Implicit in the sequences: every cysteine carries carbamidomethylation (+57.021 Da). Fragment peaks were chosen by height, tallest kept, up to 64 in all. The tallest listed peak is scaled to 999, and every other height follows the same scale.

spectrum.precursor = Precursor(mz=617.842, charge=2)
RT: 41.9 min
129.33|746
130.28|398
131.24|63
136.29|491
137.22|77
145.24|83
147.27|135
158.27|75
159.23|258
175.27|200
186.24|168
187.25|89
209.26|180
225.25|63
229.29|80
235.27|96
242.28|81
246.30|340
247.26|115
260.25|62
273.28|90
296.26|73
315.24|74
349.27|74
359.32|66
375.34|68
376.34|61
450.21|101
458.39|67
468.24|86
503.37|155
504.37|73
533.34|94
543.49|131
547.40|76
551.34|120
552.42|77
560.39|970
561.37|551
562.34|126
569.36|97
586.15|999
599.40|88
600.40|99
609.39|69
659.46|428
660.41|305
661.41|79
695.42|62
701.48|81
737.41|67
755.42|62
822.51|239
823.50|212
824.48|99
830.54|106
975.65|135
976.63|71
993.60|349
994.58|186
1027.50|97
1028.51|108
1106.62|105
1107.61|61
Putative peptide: KMDEALSTLVK
Probability correct: 90%
Next best: none
Modifications: none
Cleavages seen: 6 of 10
Protein: Uncharacterized protein (Tb10.26.0630, Q389K6)
Taxon: Trypanosoma brucei
Assignments:
| m/z | ion |
|---|---|
| 129.33 | y_1-H2O |
| 147.27 | y_1 |
| 229.29 | y_2-NH3 |
| 242.28 | b_2-H2O |
| 246.30 | y_2 |
| 260.25 | b_2 |
| 359.32 | y_3 |
| 375.34 | b_3 |
| 975.65 | y_9 |
| 976.63 | y_9 isotope |
| 1106.62 | y_10 |
| 1107.61 | y_10 isotope |

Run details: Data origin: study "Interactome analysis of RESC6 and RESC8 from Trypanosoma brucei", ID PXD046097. Origin (species): Trypanosoma brucei. The sample: strain: procyclic form 29-13; material: mitochondrial extract; extract: streptavidin pulldown of biotinylated proteins; genotype: RESC8-TurboID, RESC14 RNAi. The proteins were cleaved with trypsin. Precursors were fragmented using HCD; instrument: Orbitrap Fusion Lumos. Low-resolution MS/MS; allow 0.5 m/z on fragment masses.